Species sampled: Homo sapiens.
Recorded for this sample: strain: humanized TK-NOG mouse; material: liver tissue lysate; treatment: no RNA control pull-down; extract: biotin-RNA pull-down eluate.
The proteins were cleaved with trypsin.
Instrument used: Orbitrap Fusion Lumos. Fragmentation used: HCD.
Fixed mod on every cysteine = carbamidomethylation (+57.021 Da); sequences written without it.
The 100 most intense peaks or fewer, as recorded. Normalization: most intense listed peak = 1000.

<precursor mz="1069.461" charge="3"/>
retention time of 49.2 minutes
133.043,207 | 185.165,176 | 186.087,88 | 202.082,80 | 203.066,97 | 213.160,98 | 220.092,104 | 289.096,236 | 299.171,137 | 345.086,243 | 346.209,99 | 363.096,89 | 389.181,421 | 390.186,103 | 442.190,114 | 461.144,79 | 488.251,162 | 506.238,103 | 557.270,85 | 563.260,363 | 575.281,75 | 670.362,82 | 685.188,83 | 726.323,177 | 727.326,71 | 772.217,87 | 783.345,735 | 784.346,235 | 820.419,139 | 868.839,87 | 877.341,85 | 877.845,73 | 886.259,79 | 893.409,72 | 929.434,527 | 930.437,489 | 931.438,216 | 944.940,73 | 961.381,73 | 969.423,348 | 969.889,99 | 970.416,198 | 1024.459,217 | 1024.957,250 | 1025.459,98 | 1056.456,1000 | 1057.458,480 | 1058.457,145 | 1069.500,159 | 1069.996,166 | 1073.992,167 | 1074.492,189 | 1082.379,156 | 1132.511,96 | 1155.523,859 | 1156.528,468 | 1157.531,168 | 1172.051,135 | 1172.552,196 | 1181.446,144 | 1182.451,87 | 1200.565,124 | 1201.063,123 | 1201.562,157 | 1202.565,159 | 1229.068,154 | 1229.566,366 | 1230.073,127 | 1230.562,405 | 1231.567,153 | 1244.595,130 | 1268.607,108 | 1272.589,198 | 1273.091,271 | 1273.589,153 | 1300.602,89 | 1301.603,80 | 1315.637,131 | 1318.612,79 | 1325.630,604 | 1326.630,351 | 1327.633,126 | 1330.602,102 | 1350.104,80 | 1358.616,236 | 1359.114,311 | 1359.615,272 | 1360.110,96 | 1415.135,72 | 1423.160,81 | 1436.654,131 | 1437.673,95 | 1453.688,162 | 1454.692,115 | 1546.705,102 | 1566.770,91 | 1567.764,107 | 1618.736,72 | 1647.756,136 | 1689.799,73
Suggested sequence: no reliable match
Measured neutral mass: 3205.361 Da